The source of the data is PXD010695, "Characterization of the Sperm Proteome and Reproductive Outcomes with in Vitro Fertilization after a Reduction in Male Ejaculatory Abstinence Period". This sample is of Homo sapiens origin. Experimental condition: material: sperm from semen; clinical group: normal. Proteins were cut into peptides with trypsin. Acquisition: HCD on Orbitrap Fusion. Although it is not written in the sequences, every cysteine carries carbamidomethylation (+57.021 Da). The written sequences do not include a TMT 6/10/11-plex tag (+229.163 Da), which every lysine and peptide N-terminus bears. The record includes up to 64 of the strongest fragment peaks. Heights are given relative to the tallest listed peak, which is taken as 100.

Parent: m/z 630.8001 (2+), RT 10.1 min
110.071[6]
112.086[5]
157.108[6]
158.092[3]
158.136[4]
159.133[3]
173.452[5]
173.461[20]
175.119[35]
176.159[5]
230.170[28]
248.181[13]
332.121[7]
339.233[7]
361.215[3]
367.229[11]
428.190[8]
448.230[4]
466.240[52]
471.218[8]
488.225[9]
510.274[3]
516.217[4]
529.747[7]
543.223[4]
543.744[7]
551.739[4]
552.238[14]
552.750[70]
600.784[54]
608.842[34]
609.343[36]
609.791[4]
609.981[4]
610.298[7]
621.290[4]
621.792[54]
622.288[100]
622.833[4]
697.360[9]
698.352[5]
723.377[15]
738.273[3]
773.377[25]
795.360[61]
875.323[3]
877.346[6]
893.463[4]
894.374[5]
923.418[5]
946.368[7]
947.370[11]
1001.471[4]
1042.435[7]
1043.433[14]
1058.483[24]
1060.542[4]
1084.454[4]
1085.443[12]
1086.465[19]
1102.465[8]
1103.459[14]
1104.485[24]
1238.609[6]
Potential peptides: {"HAYGDQYR + a sodium ion in place of a proton (+21.982 Da) (site open)": "probable"}
Protein: Isocitrate dehydrogenase [NADP] cytoplasmic (IDH1, O75874); Residues: 133-140; Taxon: Homo sapiens; Precursor neutral mass: 1259.586 Da
Assigned peaks:
- 110.071: immonium H
- 112.086: immonium R-NH3
- 157.108: y(1)-H2O
- 158.092: y(1)-NH3
- 175.119: y(1)
- 230.170: tag ion
- 339.233: a(1)
- 367.229: b(1)
- 448.230: y(3)-H2O
- 466.240: y(3)
- 543.744: b(7)²⁺
- 621.792: p-H2O²⁺
- 622.288: p-NH3²⁺
- 795.360: b(5)
- 877.346: y(7)-NH3
- 894.374: y(7)
- 923.418: b(6)